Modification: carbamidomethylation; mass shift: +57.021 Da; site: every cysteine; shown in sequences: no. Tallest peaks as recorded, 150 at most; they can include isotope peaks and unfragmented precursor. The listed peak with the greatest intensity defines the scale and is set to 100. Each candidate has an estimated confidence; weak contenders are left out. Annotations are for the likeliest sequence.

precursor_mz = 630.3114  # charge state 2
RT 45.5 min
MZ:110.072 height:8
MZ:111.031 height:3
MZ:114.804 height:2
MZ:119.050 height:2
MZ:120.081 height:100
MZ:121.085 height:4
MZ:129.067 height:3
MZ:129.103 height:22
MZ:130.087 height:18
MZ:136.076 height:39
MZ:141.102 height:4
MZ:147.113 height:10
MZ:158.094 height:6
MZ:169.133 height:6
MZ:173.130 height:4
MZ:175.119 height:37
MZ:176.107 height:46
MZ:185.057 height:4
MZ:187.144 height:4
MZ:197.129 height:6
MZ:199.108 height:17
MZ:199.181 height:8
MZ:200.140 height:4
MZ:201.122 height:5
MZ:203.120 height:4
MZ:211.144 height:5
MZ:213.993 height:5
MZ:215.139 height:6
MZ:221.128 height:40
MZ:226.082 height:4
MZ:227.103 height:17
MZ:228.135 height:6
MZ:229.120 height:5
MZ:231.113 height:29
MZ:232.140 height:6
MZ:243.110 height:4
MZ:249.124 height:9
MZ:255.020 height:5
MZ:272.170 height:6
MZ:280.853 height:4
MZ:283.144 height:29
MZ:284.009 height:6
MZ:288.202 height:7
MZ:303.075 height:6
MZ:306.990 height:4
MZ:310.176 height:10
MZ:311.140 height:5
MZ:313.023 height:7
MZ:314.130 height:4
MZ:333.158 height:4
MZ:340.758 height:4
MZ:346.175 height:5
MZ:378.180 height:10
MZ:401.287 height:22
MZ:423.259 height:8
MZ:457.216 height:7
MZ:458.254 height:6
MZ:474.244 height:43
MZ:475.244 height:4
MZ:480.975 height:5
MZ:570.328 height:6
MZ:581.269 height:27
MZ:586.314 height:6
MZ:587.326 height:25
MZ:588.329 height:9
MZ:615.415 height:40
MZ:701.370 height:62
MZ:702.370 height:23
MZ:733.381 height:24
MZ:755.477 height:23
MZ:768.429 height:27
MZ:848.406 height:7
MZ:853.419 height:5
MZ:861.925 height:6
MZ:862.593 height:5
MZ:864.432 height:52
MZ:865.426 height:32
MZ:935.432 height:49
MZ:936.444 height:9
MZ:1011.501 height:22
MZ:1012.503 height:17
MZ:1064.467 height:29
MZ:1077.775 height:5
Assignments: y1 (175.119), y2 (232.140), y4 (474.244), y5 (587.326), y6 (701.370), y7 (864.432), y8 (1011.501), b2 (249.124), y1-NH3 (158.094), y4-NH3 (457.216), b2-H2O (231.113), b3-H2O (378.180), a2 (221.128), internal-NI-CO (200.140), internal-NI (228.135), internal-NQ (243.110), internal-FY-CO (283.144), internal-FY (311.140), imm F (120.081), imm Y (136.076), imm F M+1 (121.085), y4 M+1 (475.244), y5 M+1 (588.329), y6 M+1 (702.370), y8 M+1 (1012.503)
Possible peptides:
1) FTFYNINQGR (99%)
Molecular formula: C58H82N16O16
Error: -1.0 ppm
From protein: Metallophosphoesterase domain-containing protein 1 (MPPED1, O15442)

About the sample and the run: The sample comes from Homo sapiens. Fragmentation | HCD.